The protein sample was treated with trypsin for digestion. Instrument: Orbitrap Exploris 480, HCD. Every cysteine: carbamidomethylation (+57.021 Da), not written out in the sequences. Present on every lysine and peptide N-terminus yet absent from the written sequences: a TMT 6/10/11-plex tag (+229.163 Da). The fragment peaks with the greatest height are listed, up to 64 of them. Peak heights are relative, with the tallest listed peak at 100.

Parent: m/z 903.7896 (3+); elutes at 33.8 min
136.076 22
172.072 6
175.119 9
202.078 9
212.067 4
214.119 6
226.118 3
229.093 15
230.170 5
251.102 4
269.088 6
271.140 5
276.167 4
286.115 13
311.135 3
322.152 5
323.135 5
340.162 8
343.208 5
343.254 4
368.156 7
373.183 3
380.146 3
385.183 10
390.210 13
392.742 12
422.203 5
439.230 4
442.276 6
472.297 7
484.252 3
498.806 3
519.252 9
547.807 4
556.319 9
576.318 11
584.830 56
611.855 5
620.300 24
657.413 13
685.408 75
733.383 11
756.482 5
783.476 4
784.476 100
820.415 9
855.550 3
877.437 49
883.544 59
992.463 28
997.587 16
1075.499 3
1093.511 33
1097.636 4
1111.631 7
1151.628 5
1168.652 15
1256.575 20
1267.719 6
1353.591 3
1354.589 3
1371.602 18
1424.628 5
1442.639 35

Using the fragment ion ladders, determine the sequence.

The precursor m/z of 903.7896 at charge 3+ translates to a neutral mass of 2708.347 Da.

y series | from C-terminus | start H2O + H+ (19.018):
y1 175.119: +156.101 = R
y2 276.167: +101.048 = T
y3 390.210: +114.043 = N
y4 519.252: +129.042 = E
y5 620.300: +101.048 = T
y6 733.383: +113.083 = L/I
y7 820.415: +87.032 = S
y8 877.437: +57.022 = G
y9 992.463: +115.026 = D
y10 1093.511: +101.048 = T
y11 1256.575: +163.064 = Y
y12 1371.602: +115.027 = D
y13 1442.639: +71.037 = A
The whole peptide (MH+) lies 1266.72 above the last y ion, matching an open gap

b ions read from the N-terminal end; the starting point is a proton (1.007):
b1 343.254: +342.247 = L/I with the terminal +229.16
b2 472.297: +129.043 = E
b4 685.408: +213.111 = possibly G + R, or N + V (order not shown)
b5 784.476: +99.068 = V
b6 883.544: +99.068 = V
b7 997.587: +114.043 = N
b8 1111.631: +114.044 = N
b9 1168.652: +57.021 = G
b10 1267.719: +99.067 = V

What the steps support is LE<gap 213.111>VVNNGVADYTDGSLTENTR; they leave the rest open. L is written for L/I.

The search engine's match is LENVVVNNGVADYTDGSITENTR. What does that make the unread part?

NV accounts for the 213.111 gap (calc. 213.111).
Peptide mass: 2708.346 Da (calculated).

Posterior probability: 0.99
Peak labels: {"b5": 784.476, "b4": 685.408, "b6": 883.544, "y8": 877.437, "y13": 1442.639, "y10": 1093.511, "y9": 992.463, "y5": 620.300, "Y immonium": 136.076, "y11": 1256.575, "y12": 1371.602, "b7": 997.587, "internal-NN": 229.093, "b9": 1168.652, "internal-NNG": 286.115, "y3": 390.210, "a4": 657.413, "y6": 733.383, "internal-VNNG": 385.183, "y7": 820.415, "y1": 175.119, "y4": 519.252, "b8": 1111.631, "b2": 472.297, "b10": 1267.719, "internal-NV": 214.119, "internal-NG": 172.072, "a5": 756.482, "internal-NGV": 271.140, "y13-18": 1424.628, "b9-17": 1151.628, "cleaved tag": 230.170, "y2": 276.167, "b1": 343.254, "y3-17": 373.183, "a6": 855.550, "y10-18": 1075.499, "internal-DYT": 380.146, "y12-18 M+1": 1354.589, "y12-18": 1353.591}